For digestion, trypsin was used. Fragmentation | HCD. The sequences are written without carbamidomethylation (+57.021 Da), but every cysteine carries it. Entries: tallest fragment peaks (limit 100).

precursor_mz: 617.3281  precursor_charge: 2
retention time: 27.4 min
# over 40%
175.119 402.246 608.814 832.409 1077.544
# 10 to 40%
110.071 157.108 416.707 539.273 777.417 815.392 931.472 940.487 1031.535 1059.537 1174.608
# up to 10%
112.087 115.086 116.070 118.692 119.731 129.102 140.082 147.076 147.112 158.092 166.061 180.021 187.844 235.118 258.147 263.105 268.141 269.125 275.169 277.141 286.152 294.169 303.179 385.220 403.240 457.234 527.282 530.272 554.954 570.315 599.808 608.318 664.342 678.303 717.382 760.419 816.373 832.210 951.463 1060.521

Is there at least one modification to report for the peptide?
None to report.

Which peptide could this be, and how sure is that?
RHYLFDVQR (almost certain)

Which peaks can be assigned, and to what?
{"832.409": "b6", "608.814": "precursor-NH3^2+", "402.246": "y3", "1077.544": "y8", "175.119": "y1", "157.108": "y1-H2O", "940.487": "y7", "1059.537": "b8", "931.472": "b7", "416.707": "b6^2+", "539.273": "y8^2+", "777.417": "y6", "1031.535": "a8", "110.071": "imm(H)", "608.318": "precursor-H2O^2+", "1060.521": "y8-NH3", "112.087": "imm(R-NH3)", "277.141": "b2-NH3", "286.152": "y2-NH3", "664.342": "y5", "717.382": "b5", "385.220": "y3-NH3", "530.272": "b8^2+", "294.169": "b2", "570.315": "b4", "457.234": "b3", "158.092": "y1-NH3", "303.179": "y2"}

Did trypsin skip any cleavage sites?
Missed sites: 1, after R1.

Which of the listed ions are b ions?
b2, b3, b4, b5, b6, b7 and b8.

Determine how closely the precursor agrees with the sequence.
The deviation from the calculated m/z of 617.3280 is +0.2 ppm.